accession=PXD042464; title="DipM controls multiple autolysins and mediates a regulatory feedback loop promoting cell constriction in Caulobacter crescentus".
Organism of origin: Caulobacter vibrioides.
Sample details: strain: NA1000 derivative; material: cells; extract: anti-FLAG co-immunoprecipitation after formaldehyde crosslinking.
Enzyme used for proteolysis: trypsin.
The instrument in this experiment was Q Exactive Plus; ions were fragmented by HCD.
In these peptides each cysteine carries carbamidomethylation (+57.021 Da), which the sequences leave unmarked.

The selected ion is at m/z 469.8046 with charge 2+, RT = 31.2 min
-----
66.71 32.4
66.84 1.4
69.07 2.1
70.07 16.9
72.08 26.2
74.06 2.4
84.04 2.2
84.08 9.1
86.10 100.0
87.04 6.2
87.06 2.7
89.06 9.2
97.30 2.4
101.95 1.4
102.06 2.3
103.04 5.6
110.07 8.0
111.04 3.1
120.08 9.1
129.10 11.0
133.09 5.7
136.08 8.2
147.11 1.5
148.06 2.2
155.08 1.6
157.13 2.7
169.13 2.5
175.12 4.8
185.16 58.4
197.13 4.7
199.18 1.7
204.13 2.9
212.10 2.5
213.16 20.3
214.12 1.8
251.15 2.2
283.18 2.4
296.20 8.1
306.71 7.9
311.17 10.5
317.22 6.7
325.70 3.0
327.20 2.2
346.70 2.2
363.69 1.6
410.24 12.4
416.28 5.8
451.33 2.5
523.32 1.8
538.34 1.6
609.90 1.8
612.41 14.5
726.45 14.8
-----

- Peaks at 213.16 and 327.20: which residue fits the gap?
  They sit 114.04 apart, and that matches asparagine (N) (residue mass 114.04).

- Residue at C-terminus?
  Lysine, written K.

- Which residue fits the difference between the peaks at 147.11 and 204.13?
  The match is glycine (G): gap 57.02, residue mass 57.02.

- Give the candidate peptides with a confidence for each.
  1. IVNPVVIGK - secure, 99%

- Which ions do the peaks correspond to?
  86.10	imm. L/I
185.16	a_2
72.08	imm. V
213.16	b_2
70.07	imm. P
726.45	y_7
612.41	y_6
410.24	VNPV internal
129.10	y_1-H2O
311.17	VNP internal
84.08	imm. K-NH3
296.20	PVV internal
306.71	y_6++
317.22	y_3
416.28	y_4
197.13	PV internal
204.13	y_2
87.06	imm. N
212.10	NP internal
169.13	PV-CO internal
327.20	b_3
523.32	b_5
214.12	VN internal
147.11	y_1